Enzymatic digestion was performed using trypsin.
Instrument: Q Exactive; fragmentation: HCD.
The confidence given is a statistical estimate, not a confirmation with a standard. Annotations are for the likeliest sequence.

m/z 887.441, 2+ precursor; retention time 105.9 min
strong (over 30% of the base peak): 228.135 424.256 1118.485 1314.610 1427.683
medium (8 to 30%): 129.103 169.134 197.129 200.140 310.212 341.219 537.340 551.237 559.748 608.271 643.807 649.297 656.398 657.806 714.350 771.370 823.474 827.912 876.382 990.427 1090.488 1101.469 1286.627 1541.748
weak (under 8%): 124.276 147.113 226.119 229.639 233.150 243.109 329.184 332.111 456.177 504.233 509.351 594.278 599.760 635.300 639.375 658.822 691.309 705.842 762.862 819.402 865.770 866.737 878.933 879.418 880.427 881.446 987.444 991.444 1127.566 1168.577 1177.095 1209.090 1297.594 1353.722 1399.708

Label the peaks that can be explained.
[(169.13, "PV-CO internal"), (197.13, "PV internal"), (200.14, "LN-CO internal"), (226.12, "QP internal"), (228.14, "LN internal"), (233.15, "y(2)"), (243.11, "QN internal"), (310.21, "PVL internal"), (329.18, "y(3)-H2O"), (332.11, "b(3)-H2O"), (341.22, "LNI internal"), (424.26, "PVLN internal"), (537.34, "PVLNI internal"), (551.24, "b(10)-NH3 2+"), (559.75, "b(10) 2+"), (599.76, "b(11)-NH3 2+"), (608.27, "b(11) 2+"), (639.38, "y(6)-NH3"), (649.30, "b(12)-NH3 2+"), (656.40, "y(6)"), (657.81, "b(12) 2+"), (691.31, "b(6)"), (705.84, "b(13)-NH3 2+"), (714.35, "b(13) 2+"), (762.86, "b(14)-NH3 2+"), (771.37, "b(14) 2+"), (819.40, "b(15)-NH3 2+"), (827.91, "b(15) 2+"), (876.38, "b(8)"), (878.93, "prec-NH3 2+"), (990.43, "b(9)"), (1090.49, "a(10)"), (1101.47, "b(10)-NH3"), (1118.49, "b(10)"), (1297.59, "b(12)-NH3"), (1314.61, "b(12)"), (1353.72, "y(12)"), (1427.68, "b(13)"), (1541.75, "b(14)")]

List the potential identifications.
{"MSMANRGQNQPVLNIT": "99%"}

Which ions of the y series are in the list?
y2, y6 and y12.

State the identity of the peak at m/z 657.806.
The m/z 657.806 peak is b(12) 2+, meaning the first 12 residues (MSMANRGQNQPV), charge 2+.

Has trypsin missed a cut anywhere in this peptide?
1, C-terminal to R6.

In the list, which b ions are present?
b6, b8, b9, b10, b11, b12, b13, b14 and b15.